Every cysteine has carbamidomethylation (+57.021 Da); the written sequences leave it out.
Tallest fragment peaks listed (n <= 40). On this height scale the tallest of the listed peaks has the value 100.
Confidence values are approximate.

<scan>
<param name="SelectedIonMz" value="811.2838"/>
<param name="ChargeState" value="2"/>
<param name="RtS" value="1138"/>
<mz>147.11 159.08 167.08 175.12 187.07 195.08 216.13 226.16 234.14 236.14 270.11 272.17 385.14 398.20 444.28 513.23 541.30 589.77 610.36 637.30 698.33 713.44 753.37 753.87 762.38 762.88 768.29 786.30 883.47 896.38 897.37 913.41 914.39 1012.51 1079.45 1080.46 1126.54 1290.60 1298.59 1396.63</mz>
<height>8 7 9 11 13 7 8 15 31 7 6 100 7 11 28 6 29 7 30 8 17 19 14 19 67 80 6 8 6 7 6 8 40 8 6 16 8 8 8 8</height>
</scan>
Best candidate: GEEES(ph)EEDSYDPR - 85%
Mods: phosphorylation on S5
Chemical formula: C61H89N16O34P
Monoisotopic mass: 1620.5465 Da
Explained intensity: 20%
Bond coverage: 4 of 12
Source protein: Protein bassoon (Bsn, O88737)
Residues: 3297-3309
Protein's organism: Mus musculus
Observed mass: 1620.553 Da
Order not fixed by the main ion series: G1-E2, E3-D8, S9-D11
Peaks accounted for: a2 159.08 | y1 175.12 | b2 187.07 | y2 272.17 | y5 637.30

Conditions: Sample from Mus musculus. Sample details: strain: C57; material: sensorimotor cortex homogenate; treatment: monomeric alpha-synuclein (control); time: 3 months post-injection; extract: phosphopeptide enrichment (PolyMAC). enzyme=trypsin. Tandem mass spectra were obtained on Orbitrap Fusion Lumos by means of HCD fragmentation.